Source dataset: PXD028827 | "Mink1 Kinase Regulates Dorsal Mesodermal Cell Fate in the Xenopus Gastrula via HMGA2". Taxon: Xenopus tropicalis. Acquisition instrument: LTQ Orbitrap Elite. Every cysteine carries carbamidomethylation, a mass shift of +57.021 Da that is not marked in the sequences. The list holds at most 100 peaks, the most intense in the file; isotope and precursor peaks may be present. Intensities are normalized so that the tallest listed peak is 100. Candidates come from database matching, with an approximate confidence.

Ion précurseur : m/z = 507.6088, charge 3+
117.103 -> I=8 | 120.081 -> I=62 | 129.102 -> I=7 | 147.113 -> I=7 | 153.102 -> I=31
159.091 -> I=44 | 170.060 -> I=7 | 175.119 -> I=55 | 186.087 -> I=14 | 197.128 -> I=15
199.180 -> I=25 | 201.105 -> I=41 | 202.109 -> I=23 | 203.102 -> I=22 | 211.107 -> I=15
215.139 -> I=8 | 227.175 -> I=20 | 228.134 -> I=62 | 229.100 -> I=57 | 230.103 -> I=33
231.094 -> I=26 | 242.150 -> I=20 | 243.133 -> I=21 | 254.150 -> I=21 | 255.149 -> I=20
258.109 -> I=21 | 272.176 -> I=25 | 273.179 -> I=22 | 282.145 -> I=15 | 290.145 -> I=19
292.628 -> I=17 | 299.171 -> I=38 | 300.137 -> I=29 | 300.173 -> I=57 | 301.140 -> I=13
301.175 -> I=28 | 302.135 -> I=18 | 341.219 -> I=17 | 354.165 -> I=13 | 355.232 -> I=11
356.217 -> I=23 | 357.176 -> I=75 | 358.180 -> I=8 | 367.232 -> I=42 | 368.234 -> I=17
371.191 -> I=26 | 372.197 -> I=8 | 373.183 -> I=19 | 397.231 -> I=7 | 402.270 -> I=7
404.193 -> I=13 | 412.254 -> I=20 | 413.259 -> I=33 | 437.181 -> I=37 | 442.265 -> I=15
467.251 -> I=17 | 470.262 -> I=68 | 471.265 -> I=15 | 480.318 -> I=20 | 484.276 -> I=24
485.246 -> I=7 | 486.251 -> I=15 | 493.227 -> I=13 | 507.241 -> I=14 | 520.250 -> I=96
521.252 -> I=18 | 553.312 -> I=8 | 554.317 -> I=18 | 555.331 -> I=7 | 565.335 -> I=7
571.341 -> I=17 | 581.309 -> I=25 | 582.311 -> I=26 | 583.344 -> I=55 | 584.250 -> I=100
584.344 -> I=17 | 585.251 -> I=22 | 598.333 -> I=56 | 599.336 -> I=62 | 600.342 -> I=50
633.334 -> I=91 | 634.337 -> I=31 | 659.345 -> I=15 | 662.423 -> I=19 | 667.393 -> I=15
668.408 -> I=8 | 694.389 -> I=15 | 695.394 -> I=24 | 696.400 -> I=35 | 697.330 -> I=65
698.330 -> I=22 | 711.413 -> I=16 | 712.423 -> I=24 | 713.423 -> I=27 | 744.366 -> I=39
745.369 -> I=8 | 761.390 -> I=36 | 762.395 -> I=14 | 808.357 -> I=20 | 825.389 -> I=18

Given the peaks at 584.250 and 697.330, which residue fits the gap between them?
The residue mass of leucine or isoleucine (L/I) is 113.084, which matches the gap of 113.080.

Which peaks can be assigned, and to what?
y1 = 175.119, y2 = 290.145, y3 = 437.181, y4 = 584.250, y4(2+) = 292.628, y5 = 697.330, y6 = 825.389, b2 = 228.134, b3 = 357.176, b4 = 470.262, b5 = 583.344, y3-CH4SO = 373.183, y4-CH4SO = 520.250, y5-CH4SO = 633.334, y6-CH4SO = 761.390, y6-NH3 = 808.357, y6-H2O(2+) = 404.193, b2-NH3 = 211.107, b5-H2O = 565.335, a4 = 442.265, int LLQ = 355.232, int EIL = 356.217, int QEI = 371.191, int QEIL = 484.276, imm. F = 120.081, b3 13C = 358.180, int QEI 13C = 372.197, b4 13C = 471.265, y4-CH4SO 13C = 521.252, b5 13C = 584.344, y4 13C = 585.251, y5-CH4SO 13C = 634.337, y5 13C = 698.330, y6-CH4SO 13C = 762.395

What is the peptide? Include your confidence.
VQEILLQIFM[Oxidation]DR, secure

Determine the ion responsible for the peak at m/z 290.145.
m/z 290.145 represents y2, namely the last 2 residues (DR), charge 1+.

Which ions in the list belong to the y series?
y1, y2, y3, y4, y5 and y6.